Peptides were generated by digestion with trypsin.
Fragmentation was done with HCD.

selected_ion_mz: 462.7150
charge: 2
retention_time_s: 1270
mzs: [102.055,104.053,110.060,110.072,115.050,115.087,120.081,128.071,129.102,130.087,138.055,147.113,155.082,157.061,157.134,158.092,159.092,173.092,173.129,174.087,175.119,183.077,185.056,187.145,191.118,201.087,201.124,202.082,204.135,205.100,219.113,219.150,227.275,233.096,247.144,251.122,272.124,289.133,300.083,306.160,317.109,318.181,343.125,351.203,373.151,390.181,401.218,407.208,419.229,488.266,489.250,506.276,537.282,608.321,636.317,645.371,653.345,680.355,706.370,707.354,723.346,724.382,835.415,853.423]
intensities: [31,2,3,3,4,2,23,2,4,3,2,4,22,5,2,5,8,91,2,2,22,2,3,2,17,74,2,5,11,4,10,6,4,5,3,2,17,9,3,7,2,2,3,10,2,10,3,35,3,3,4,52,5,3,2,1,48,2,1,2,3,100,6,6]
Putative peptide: SNDAWFGK (90%)
Formula: C42H57N11O13
Monoisotopic mass: 923.4137 Da
Backbone bonds with an ion: 6 of 7
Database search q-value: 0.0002
Neutral mass: 923.415 Da
Order taken from the database: S1-N2
Peak labels: imm F (120.081) | y(2) (204.135) | y(3) (351.203) | imm W (159.092) | b(2) (202.082) | y(4) (537.282) | y(1) (147.113) | y(1)-H2O (129.102) | y(1)-NH3 (130.087) | b(3)-NH3 (300.083) | y(6) (723.346) | b(2)-NH3 (185.056) | y(5) (608.321) | b(3) (317.109) | a(2) (174.087)